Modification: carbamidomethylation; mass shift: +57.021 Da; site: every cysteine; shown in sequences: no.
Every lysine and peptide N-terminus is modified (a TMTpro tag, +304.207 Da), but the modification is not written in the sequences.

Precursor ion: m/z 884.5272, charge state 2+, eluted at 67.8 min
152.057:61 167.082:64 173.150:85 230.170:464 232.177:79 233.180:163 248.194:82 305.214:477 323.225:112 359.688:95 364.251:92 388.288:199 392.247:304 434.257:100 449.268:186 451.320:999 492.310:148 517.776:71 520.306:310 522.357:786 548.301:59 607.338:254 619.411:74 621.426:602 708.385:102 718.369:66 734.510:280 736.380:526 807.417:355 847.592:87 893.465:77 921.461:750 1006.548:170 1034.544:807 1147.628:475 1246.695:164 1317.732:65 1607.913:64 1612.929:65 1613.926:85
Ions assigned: 305.214 is intact tag; 364.251 is a1; 392.247 is b1; 449.268 is b2; 451.320 is y1; 492.310 is a3; 520.306 is b3; 522.357 is y2; 607.338 is b4; 621.426 is y3; 708.385 is a5; 718.369 is b5-H2O; 734.510 is y4; 736.380 is b5; 807.417 is b6; 847.592 is y5; 893.465 is a7; 921.461 is b7; 1006.548 is a8; 1034.544 is b8; 1147.628 is b9; 1246.695 is b10; 1317.732 is b11
Ranked matches: {"SGASEANLIVAK": "high"}
Precursor error: +0.6 ppm
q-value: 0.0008
From protein: Proliferation marker protein Ki-67 (Mki67, E9PVX6)
Location: 588-599

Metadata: The sample comes from Mus musculus. Recorded for this sample: run type: fraction series; material: leukemia cells from xenograft; health: CRLF2-rearranged Ph-like B-cell acute lymphoblastic leukemia; treatment: ruxolitinib in vivo; extract: TiO2 phosphopeptide enrichment; mixed channels: ruxolitinib 0, 3, 7, 28, 56 days in two xenograft models; fraction: 14. Proteins were subjected to digestion with trypsin. Spectra were recorded on Q Exactive HF using HCD fragmentation.